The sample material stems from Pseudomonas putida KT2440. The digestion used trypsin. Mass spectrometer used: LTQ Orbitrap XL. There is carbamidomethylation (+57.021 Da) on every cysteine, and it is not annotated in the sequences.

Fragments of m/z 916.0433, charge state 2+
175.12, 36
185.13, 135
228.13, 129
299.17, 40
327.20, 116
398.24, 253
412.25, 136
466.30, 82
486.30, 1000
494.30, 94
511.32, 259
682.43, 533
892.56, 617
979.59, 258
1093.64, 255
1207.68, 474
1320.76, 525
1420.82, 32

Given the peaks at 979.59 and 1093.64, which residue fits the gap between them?
Observed 114.05, residue mass 114.04, matched to asparagine (N).

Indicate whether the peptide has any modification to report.
Modifications to report: none.

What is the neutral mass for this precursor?
The value is 1830.072 Da, the product of (m/z − 1.00728) and 2.

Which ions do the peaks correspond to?
y1 +R (175.12), y4 +PTL (486.30), y6 +PV (682.43), y8 +PL (892.56), y9 +S (979.59), y10 +N (1093.64), y11 +N (1207.68), y12 +L (1320.76), b2 +LA (185.13), b4 +LN (412.25), b5 +V (511.32), b5-NH3 (494.30), internal LN (228.13), internal ALN (299.17), internal LNV (327.20), internal ALNV (398.24)

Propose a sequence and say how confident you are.
LALNVLNNSPLPVPTLR [almost certain, 99%]

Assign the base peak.
m/z 486.30 is labelled y4, which refers to the last 4 residues (PTLR), charge 1+.